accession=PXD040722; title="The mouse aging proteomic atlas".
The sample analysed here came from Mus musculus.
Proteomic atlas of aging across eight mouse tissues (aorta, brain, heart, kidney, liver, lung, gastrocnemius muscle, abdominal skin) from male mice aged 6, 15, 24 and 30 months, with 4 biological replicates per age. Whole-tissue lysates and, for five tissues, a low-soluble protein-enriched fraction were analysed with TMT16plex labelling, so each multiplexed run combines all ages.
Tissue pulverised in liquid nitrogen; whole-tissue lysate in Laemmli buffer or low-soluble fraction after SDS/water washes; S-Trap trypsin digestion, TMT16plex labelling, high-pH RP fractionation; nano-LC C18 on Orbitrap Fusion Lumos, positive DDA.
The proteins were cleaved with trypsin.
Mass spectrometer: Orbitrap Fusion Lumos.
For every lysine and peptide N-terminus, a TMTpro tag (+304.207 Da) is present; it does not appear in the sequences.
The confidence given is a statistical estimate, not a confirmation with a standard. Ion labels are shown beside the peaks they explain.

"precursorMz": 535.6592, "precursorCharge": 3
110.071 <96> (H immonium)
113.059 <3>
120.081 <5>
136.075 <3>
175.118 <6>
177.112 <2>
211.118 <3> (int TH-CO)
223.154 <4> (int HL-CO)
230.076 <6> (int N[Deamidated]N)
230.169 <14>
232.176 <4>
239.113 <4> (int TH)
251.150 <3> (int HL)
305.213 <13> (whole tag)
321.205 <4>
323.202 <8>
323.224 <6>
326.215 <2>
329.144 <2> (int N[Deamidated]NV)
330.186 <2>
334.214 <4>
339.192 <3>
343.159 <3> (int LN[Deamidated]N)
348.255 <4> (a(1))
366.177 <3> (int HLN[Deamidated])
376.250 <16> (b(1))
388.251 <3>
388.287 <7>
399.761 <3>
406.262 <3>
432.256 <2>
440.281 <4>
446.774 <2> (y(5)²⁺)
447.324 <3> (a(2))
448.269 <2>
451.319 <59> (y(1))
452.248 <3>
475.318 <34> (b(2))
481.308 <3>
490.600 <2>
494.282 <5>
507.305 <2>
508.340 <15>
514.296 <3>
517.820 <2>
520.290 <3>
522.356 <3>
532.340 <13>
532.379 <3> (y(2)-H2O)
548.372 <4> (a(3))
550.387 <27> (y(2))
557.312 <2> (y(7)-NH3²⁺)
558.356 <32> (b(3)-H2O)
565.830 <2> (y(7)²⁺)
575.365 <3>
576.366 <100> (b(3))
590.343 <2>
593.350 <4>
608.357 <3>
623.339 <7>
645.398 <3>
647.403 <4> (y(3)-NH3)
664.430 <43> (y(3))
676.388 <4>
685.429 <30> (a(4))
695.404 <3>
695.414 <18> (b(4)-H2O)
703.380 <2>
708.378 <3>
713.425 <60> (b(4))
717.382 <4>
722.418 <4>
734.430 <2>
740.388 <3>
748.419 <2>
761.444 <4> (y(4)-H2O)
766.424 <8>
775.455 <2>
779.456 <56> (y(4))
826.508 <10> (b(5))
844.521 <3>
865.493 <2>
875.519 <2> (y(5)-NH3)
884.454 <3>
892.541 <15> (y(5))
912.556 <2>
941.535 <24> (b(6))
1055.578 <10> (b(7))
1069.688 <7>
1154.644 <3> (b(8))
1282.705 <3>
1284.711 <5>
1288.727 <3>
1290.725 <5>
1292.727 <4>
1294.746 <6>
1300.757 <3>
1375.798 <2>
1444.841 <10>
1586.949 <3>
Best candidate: AVTHLN[Deamidated]NVK, almost certain, 99%
Chemical formula: C59[13C]14H123N15[15N]4O20 | Matched intensity: 73% | Cleavages seen: 8 of 8 | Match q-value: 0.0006 | Source protein: Heterogeneous nuclear ribonucleoprotein L-like (Hnrnpll, Q921F4) | Location: 437-445 | Precursor neutral mass: 1603.956 Da